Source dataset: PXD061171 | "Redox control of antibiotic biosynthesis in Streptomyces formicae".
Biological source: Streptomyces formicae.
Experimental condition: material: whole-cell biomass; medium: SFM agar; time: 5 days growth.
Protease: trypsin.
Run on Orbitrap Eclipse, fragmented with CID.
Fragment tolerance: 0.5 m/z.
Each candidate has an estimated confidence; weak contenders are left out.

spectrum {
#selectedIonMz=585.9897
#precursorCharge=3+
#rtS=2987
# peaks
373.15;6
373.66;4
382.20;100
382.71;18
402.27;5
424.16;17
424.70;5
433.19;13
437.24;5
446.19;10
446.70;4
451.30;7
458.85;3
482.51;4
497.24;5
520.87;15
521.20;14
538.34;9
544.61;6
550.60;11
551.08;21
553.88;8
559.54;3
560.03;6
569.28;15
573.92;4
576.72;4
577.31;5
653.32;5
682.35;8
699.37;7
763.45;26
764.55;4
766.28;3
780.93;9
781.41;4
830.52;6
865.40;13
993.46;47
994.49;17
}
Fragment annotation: [(451.30, "y1 +K(tmtpro)"), (538.34, "y2 +S"), (763.45, "y4 +PQ"), (382.20, "y4++"), (446.19, "y5++ +Q"), (766.28, "b4"), (865.40, "b5 +V"), (993.46, "b6 +Q"), (497.24, "b6++"), (653.32, "b9++ +PQS"), (437.24, "y5-H2O++"), (424.16, "b5-H2O++"), (433.19, "b5++ or y1-H2O"), (764.55, "y4 iso1"), (994.49, "b6 iso1")]
Best match: (tmtpro)-VC(cam)DSVQPQSK(tmtpro) [99%]
Modifications: a TMTpro tag on the N-terminus, carbamidomethylation on C2 and a TMTpro tag on K10
Chemical formula: C62[13C]14H128N16[15N]4O24S
Calculated mass: 1754.9482 Da
Precursor mass error: -0.5 ppm
Intensity explained: 59%
Bonds covered: 5 of 9
Protein: Small secreted protein (KY5_4363, A0A291QCF2)
Residues: 43-52
Observed mass: 1754.947 Da
Order not shown by the fragments: V1-S4, P7-Q8